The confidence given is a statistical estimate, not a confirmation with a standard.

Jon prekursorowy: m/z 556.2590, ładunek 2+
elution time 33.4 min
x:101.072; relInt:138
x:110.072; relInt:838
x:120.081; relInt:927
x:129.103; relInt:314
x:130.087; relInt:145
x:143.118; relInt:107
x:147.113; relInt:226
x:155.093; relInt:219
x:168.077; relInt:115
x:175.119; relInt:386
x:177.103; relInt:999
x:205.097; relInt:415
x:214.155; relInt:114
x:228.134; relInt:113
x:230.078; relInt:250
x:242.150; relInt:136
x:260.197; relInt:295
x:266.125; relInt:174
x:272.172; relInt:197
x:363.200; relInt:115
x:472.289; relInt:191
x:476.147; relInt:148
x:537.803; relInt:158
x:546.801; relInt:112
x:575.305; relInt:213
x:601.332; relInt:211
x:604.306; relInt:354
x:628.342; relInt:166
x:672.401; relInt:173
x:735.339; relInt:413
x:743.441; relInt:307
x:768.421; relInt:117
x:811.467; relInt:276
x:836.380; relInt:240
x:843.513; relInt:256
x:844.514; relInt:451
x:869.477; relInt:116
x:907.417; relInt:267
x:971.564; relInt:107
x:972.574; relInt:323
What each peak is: 177.103 (a2), 120.081 (F immonium), 205.097 (b2), 735.339 (y6), 129.103 (y1-H2O), 260.197 (y2), 907.417 (y8), 836.380 (y7), 147.113 (y1), 575.305 (y5), 476.147 (int. C[Carbamidomethyl]AED), 130.087 (y1-NH3)
Putative peptide: GFATC[Carbamidomethyl]AEDIK - 99%
Calculated monoisotopic mass: 1110.5016 Da | Error: +1.7 ppm | Observed mass: 1110.503 Da

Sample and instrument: Protease for the digest: trypsin. Mass spectrometer Q Exactive, fragmentation HCD.